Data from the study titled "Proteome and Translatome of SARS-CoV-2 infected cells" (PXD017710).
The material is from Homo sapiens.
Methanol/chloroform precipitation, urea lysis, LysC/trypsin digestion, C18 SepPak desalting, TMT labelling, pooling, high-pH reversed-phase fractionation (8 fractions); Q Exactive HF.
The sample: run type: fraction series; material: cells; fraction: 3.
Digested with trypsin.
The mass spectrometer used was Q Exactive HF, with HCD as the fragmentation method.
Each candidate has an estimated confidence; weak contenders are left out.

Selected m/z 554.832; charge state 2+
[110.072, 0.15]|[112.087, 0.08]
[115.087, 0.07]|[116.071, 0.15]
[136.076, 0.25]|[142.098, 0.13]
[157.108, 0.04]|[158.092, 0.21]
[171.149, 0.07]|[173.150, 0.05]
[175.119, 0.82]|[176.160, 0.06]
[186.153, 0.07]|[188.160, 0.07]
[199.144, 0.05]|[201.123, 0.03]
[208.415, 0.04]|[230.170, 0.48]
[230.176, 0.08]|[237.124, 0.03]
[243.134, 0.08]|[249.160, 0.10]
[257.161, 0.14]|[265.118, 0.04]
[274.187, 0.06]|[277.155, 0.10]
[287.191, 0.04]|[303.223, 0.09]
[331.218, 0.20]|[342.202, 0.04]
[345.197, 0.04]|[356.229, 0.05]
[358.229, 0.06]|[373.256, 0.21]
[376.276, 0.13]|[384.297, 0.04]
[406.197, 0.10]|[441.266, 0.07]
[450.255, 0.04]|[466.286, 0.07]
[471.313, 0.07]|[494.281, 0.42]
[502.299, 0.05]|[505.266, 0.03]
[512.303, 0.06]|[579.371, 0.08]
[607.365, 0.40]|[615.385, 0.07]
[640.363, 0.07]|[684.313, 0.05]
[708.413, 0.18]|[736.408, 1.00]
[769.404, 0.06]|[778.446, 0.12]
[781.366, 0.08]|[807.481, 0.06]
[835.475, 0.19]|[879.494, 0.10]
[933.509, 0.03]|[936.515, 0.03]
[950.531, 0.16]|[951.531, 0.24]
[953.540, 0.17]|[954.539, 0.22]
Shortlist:
#1 (+229.16)-TYLEVVR (99%)
Calculated monoisotopic mass: 1107.6491 Da | Taxon: Homo sapiens
Peaks accounted for: [(112.087, "Imm-R-NH3"), (136.076, "Imm-Y"), (157.108, "y1-H2O"), (158.092, "y1-NH3"), (171.149, "int(VV-CO)"), (175.119, "y1"), (199.144, "int(VV)"), (230.170, "cleaved tag"), (243.134, "int(LE)"), (249.160, "int(YL-CO)"), (257.161, "y2-NH3"), (274.187, "y2"), (277.155, "int(YL)"), (303.223, "a1"), (331.218, "b1"), (342.202, "int(LEV)"), (356.229, "y3-NH3"), (373.256, "y3"), (406.197, "int(YLE)"), (466.286, "a2"), (494.281, "b2"), (502.299, "y4"), (505.266, "int(YLEV)"), (579.371, "a3"), (607.365, "b3"), (615.385, "y5"), (708.413, "a4"), (736.408, "b4"), (778.446, "y6"), (807.481, "a5"), (835.475, "b5")]